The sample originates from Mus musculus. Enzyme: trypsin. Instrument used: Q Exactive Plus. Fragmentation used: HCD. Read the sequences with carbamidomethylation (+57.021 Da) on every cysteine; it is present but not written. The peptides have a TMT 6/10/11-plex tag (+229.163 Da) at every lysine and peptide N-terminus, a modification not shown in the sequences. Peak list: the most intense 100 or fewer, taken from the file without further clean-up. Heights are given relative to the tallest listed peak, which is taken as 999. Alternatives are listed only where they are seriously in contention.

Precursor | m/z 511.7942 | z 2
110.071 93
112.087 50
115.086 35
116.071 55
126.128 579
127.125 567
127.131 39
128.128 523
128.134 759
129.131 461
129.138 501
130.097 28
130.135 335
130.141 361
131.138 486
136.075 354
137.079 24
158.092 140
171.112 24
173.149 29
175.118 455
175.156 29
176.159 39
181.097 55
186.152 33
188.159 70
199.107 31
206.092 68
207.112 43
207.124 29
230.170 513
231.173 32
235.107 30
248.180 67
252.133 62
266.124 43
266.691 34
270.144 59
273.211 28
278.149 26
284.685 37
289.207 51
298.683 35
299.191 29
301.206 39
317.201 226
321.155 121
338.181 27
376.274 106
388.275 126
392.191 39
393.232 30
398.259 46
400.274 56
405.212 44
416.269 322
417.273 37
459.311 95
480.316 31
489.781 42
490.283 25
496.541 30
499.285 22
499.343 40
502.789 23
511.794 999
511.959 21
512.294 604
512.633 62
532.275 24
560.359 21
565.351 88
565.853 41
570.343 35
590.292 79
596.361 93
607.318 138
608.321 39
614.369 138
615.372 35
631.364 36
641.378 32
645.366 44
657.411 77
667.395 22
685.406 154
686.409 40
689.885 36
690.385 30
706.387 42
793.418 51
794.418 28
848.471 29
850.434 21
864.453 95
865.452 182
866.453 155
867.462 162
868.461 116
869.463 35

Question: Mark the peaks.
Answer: immonium R-NH3 (112.087), reporter (126.128), reporter (127.125), reporter (127.131), reporter (128.128), reporter (128.134), reporter (129.131), reporter (129.138), reporter (130.135), reporter (130.141), reporter (131.138), immonium Y (136.075), immonium Y isotope (137.079), y(1)-NH3 (158.092), PT-CO internal (171.112), y(1) (175.118), PT-H2O internal (181.097), PT internal (199.107), AY-CO internal (207.112), cleaved tag (230.170), cleaved tag isotope (231.173), AY internal (235.107), PTA-H2O internal (252.133), PTA internal (270.144), a(1) (289.207), b(1) (317.201), y(2)-NH3 (321.155), y(2) (338.181), a(2) (388.275), y(3)-NH3 (392.191), b(2)-H2O (398.259), b(2) (416.269), b(2) isotope (417.273), p-H2O++ (502.789), p++ (511.794), p++ isotope (512.294), y(5)-NH3 (590.292), b(4)-H2O (596.361), y(5) (607.318), y(5) isotope (608.321), b(4) (614.369), b(4) isotope (615.372), a(5) (657.411), b(5)-H2O (667.395), b(5) (685.406), b(5) isotope (686.409), y(6) (706.387), b(6) (848.471)

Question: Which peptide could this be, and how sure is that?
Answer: SVPTAYR
Confidence in the match: fairly high, 95%